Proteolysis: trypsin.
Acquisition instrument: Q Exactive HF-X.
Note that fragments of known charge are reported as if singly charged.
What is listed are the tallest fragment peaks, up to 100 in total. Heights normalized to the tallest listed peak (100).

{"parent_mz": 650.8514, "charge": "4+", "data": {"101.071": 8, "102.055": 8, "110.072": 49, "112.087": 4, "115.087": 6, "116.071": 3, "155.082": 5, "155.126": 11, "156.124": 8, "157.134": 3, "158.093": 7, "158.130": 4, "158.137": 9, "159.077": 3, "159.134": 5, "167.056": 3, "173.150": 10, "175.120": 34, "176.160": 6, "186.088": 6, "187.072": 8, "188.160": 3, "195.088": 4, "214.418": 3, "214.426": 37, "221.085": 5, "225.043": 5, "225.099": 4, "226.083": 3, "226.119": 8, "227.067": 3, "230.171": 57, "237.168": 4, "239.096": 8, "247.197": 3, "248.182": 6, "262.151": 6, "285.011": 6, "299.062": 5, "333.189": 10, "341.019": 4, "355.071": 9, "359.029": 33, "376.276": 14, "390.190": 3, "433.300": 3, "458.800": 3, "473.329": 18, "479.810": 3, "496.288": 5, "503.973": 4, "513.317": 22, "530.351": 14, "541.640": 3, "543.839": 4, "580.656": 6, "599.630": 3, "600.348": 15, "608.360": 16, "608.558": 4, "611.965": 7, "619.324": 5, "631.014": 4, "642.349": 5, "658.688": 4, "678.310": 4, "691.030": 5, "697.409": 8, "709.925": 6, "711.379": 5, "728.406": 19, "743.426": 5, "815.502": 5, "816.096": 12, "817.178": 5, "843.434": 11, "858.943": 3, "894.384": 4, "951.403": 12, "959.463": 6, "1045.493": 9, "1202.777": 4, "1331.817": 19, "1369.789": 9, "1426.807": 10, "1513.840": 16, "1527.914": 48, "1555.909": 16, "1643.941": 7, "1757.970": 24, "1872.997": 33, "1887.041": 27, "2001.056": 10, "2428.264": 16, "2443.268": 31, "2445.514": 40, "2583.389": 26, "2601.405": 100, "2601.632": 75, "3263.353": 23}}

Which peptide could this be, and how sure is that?
(+229.16)-EK(+229.16)K(+229.16)EESHSN(+0.98)DQSPQIR
Match probability: 0.95
Other contenders: none

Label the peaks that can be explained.
y1 (175.120) | y4 (513.317) | y5 (600.348) | y6 (728.406) | y7 (843.434) | y9 (1045.493) | b4 (1202.777) | b5 (1331.817) | b6++ (709.925) | b7 (1555.909) | b9 (1757.970) | b10 (1872.997) | b11 (2001.056) | y1-NH3 (158.093) | y4-NH3 (496.288) | y6-NH3 (711.379) | a7 (1527.914) | immonium Q (101.071) | immonium E (102.055) | immonium H (110.072) | immonium R-NH3 (112.087) | intact tag (230.171)

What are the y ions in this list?
y1, y4, y5, y6, y7 and y9.

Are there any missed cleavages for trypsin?
2, namely after K2 and K3.

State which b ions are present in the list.
b4, b5, b6, b7, b9, b10 and b11.

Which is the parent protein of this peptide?
Echinoderm microtubule-associated protein-like 4 (EML4, Q9HC35), residues 127 to 142.